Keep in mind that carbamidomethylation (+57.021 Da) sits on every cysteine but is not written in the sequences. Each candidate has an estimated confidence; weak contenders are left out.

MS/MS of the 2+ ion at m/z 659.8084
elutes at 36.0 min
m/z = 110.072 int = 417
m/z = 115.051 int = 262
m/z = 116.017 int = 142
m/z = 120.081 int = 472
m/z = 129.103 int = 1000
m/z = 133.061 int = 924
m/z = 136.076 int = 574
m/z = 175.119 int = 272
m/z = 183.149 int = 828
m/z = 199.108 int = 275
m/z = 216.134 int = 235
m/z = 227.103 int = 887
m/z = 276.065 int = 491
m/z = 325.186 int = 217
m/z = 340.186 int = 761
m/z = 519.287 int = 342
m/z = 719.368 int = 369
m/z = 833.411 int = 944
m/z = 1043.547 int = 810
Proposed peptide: DCPLNAEAVSSR
Est. probability: 90%
Mods: only the fixed ones; Molecular formula: C52H87N17O21S; Precursor error: +3.0 ppm; Matched intensity: 34%; Cleavages seen: 5 of 11; Source protein: AP complex subunit beta (AP1B1, A0A9L0TQP3); Organism: Equus caballus; Measured neutral mass: 1317.602 Da
Peak labels: y1 = 175.119 | b2 = 276.065 | int(PLN) = 325.186 | y5 = 519.287 | y7 = 719.368 | y8 = 833.411 | y10 = 1043.547

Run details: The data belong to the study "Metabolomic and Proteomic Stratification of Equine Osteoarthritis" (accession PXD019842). This sample is of Equus caballus origin. Recorded for this sample: material: synovial fluid; extract: ProteoMiner depleted. Proteins were cut into peptides with trypsin. MS instrument: Q Exactive.